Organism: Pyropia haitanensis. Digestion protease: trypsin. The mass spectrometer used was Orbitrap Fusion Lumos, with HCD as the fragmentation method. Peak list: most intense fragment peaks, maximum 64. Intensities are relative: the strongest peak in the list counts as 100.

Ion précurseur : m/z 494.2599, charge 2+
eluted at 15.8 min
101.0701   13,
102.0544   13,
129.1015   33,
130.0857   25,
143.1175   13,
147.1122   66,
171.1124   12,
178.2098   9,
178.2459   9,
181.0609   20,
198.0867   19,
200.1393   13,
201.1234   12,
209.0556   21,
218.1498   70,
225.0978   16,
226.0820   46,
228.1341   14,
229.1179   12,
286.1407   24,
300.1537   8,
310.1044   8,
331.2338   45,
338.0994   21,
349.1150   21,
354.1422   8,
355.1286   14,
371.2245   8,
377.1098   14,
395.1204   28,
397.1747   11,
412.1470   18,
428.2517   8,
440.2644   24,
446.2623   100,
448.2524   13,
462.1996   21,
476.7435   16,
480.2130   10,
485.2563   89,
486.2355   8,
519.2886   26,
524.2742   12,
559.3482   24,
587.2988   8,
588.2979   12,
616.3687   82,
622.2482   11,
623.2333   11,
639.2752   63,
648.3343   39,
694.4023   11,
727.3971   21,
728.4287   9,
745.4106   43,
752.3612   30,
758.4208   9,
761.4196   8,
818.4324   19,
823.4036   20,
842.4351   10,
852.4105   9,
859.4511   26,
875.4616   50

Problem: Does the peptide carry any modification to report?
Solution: No reportable modification.

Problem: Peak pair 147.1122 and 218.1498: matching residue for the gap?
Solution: The interval measures 71.0376 and matches alanine (A), residue mass 71.0371.

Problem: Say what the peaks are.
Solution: [(446.2623, "y4"), (485.2563, "parent-H2O^2+"), (616.3687, "y6"), (218.1498, "y2"), (147.1122, "y1"), (639.2752, "b6-H2O"), (226.0820, "b2-NH3"), (331.2338, "y3"), (745.4106, "y7"), (129.1015, "y1-H2O"), (752.3612, "b7-H2O"), (859.4511, "y8"), (130.0857, "y1-NH3"), (559.3482, "y5"), (286.1407, "int. GID"), (727.3971, "y7-H2O"), (823.4036, "b8-H2O"), (412.1470, "b4-NH3"), (225.0978, "b2-H2O"), (355.1286, "b3-NH3"), (200.1393, "y2-H2O"), (143.1175, "int. GI-CO"), (102.0544, "immonium E"), (101.0701, "a1"), (229.1179, "int. ID"), (201.1234, "y2-NH3"), (171.1124, "int. GI"), (842.4351, "y8-NH3"), (354.1422, "b3-H2O"), (300.1537, "int. EGI"), (428.2517, "y4-H2O")]

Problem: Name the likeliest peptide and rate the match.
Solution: QNEGIDLAK
Chance of being right: 99%